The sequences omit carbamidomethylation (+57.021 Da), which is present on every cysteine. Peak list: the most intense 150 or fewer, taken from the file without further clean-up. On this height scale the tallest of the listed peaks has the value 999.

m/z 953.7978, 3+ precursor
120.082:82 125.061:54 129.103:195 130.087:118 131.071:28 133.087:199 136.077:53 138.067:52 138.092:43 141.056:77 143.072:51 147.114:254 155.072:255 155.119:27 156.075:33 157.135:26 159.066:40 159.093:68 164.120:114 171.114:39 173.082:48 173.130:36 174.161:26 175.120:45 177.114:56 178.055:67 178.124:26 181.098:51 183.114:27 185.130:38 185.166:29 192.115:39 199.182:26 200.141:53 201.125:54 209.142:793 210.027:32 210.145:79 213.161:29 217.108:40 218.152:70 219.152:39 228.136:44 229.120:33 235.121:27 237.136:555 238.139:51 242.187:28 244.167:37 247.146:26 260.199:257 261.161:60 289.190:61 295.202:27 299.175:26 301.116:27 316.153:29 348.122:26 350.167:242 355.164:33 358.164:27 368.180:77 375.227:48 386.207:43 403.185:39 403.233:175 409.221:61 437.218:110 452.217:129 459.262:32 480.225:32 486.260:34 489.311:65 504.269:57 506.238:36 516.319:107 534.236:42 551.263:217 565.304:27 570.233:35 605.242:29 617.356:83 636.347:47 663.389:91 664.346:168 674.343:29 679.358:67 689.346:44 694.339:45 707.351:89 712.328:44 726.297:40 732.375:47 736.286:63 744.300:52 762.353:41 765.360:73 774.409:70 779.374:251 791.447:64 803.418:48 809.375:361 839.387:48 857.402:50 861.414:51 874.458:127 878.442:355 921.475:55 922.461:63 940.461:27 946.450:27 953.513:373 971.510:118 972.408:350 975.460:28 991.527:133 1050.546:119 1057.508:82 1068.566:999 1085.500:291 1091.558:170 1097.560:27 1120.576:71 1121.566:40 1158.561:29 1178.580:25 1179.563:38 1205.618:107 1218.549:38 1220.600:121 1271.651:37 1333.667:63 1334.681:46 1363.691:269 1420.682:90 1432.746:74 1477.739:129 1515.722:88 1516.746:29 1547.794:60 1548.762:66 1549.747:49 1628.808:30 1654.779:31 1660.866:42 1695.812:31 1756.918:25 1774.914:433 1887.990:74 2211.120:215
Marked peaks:
y1 +K	147.114
y2 +L	260.199
y3 +D	375.227
y4 +E	504.269
y5 +I	617.356
y6 +D	732.375
y7 +A	803.418
y8 +A	874.458
y9 +P	971.510
y9++	486.260
y10 +P	1068.566
y11 +H	1205.618
y14 +SGQ	1477.739
y17 +PTV	1774.914
y18 +L	1887.990
b2 +HV	237.136
b3 +M	368.180
b5 +SD	570.233
b7 +SS	744.300
b9 +LD	972.408
b10 +L	1085.500
b16	1654.779
b23++	1178.580
y1-H2O	129.103
y1-NH3	130.087
y2-H2O	242.187
y10-H2O	1050.546
y17-H2O	1756.918
b3-H2O	350.167
b7-H2O	726.297
b8-H2O	839.387
a2	209.142
a10	1057.508
internal SL-CO	173.130
internal SL-H2O	183.114
internal SL	201.125
internal LD	229.120
internal HP	235.121
internal SLD	316.153
internal PAAD	355.164
internal DIE	358.164
internal DSSL	403.185
internal PPAAD	452.217
internal PPAADI	565.304
a2 iso1	210.145
b2 iso1	238.139
Peptide: HVMSDSSLDLPTVSGQHPPAADIEDLK
Assignment confidence: confident, 99%
Also possible: n/a
Mass error: -1.4 ppm
Share of listed intensity explained: 46%
Bond coverage: 18 of 26
Protein: Synergin gamma (SYNRG, Q9UMZ2)
Residues: 849-875
Taxon: Homo sapiens
Neutral mass: 2858.372 Da

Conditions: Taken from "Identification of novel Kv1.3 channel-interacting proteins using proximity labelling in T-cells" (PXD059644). Sampled organism(s): Homo sapiens. Sample conditions: strain: Jurkat clone E6-1; material: cells; medium: RPMI-1640 with 10% FBS. Proteins were cut into peptides with trypsin. Note that the instrument was Q Exactive. The software merged each recognised isotope cluster into one peak at charge 1.